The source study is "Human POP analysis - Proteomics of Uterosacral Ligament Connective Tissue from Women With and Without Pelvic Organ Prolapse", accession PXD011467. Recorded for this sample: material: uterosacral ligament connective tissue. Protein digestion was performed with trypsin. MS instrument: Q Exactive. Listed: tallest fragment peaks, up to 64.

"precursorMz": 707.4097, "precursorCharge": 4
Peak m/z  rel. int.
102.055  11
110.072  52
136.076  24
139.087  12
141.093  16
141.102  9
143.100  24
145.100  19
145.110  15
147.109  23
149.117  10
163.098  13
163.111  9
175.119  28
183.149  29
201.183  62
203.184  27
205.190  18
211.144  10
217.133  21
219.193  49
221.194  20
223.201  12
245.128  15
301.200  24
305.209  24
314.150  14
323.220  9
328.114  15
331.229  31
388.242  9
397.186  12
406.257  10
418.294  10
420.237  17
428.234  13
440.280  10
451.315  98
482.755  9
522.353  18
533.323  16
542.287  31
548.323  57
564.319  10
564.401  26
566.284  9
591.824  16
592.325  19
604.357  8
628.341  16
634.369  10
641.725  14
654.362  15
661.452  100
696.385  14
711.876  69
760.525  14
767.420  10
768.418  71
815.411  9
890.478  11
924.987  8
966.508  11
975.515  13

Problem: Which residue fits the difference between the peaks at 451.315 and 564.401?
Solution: gap=113.086; residue=leucine or isoleucine (L/I); residue mass=113.084

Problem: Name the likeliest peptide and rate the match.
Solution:
1. [iTRAQ8plex]-TC[Carbamidomethyl]PK[iTRAQ8plex]PDDLPFSTVVPLK[iTRAQ8plex]	secure, 99%

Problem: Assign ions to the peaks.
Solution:
ion	m/z
whole tag	305.209
PDD internal	328.114
y3++	331.229
b1+	406.257
y1+	451.315
b4++	548.323
y2+	564.401
b2+	566.284
b6++	654.362
y3+	661.452
b7++	711.876
y4+	760.525
b8++	768.418
b10++	890.478
b11-H2O++	924.987
b12-H2O++	975.515

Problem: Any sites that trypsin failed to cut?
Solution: Zero.

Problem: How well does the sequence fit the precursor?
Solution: The deviation from the calculated m/z of 707.4105 is -1.1 ppm.